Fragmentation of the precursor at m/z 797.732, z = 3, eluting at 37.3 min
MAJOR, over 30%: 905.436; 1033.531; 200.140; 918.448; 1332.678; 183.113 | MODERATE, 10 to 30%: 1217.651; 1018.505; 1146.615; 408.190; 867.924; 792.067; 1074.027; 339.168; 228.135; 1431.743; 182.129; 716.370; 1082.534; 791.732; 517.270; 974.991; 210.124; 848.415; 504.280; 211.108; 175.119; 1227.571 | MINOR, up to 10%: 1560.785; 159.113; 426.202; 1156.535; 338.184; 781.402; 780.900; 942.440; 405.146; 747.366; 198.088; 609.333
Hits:
* QVQSLTC(+71.04)EVDALKGTNESLER (fairly confident, 90%)
Calculated mass: 2390.1748 Da; Intensity explained: 87%; Cleavages seen: 16 of 20; Protein: Vimentin (VIM, P08670); Taxon: Homo sapiens; Measured neutral mass: 2390.174 Da; Residues the ladder does not order: Q1-V2, N16-E17, S18-E20
Assigned peaks:
175.119: y1
200.140: a2
210.124: b2-H2O
211.108: b2-NH3
228.135: b2
338.184: b3-H2O
339.168: b3-NH3
405.146: int. TC(+71.04)E
426.202: b4-NH3
504.280: y4
517.270: y9(2+)
609.333: y11(2+)
747.366: y6
780.900: y14(2+)
781.402: y14(2+) iso1
791.732: prec-H2O(3+)
792.067: prec-NH3(3+)
848.415: y7
867.924: y15(2+)
905.436: y8
918.448: y16(2+)
942.440: b8-H2O
974.991: y17(2+)
1018.505: y18(2+)
1033.531: y9
1074.027: y19-NH3(2+)
1082.534: y19(2+)
1146.615: y10
1156.535: b10-H2O
1217.651: y11
1227.571: b11-H2O
1332.678: y12
1431.743: y13
1560.785: y14

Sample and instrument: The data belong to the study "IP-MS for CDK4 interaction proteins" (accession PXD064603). Species: Homo sapiens. The sample: strain: HEK-293T; material: cells; genotype: Flag-CDK4 overexpression; treatment: anti-Flag immunoprecipitation; time: 48 h after transfection; extract: Flag M2-agarose pull-down, SDS-PAGE. Proteins were proteolysed with trypsin. The fragmentation method was HCD, and the measurements were made on Orbitrap Fusion Lumos.